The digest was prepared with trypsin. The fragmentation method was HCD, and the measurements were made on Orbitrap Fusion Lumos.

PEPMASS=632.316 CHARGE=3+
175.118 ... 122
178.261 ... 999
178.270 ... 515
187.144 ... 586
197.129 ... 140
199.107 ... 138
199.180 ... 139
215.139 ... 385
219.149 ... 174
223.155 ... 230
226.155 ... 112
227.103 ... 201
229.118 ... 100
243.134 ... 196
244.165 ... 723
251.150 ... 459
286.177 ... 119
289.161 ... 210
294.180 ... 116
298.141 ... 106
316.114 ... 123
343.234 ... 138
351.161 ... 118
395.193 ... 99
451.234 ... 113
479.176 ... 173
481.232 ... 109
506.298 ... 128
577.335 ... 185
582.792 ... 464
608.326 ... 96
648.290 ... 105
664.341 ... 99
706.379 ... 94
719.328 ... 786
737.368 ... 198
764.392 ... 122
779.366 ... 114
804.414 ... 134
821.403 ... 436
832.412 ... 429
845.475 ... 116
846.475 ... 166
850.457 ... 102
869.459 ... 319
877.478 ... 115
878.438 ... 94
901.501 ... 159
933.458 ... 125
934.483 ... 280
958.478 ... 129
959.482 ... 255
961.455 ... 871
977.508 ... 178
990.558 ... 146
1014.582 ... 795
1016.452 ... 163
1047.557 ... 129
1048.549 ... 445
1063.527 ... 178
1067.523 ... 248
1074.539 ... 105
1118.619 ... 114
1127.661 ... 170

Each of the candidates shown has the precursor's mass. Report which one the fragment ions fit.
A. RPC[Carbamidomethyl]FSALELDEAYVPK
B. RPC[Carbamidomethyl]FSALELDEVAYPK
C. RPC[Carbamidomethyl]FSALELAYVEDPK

Candidate A. Matched fragment ions of the b and y series: 14 for A, 12 for B and 10 for C.

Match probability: 99%
Matched peaks:
mz,ion
226.155,y(2)-H2O
244.165,y(2)
316.114,int(DEA)
343.234,y(3)
351.161,b(6)-H2O^2
479.176,int(DEAY)
481.232,b(8)^2
506.298,y(4)
577.335,y(5)
648.290,b(5)
706.379,y(6)
719.328,b(6)
804.414,a(7)
821.403,y(7)
832.412,b(7)
933.458,a(8)
934.483,y(8)
961.455,b(8)
1063.527,y(9)
1074.539,b(9)
Probably co-isolated: HLLGVEDLLQK, 2+, precursor 632.87. Ions: b(2) 251.150, b(7) 764.392, b(8) 877.478, y(8) 901.501, b(9) 990.558, y(9) 1014.582, b(10) 1118.619, y(10) 1127.661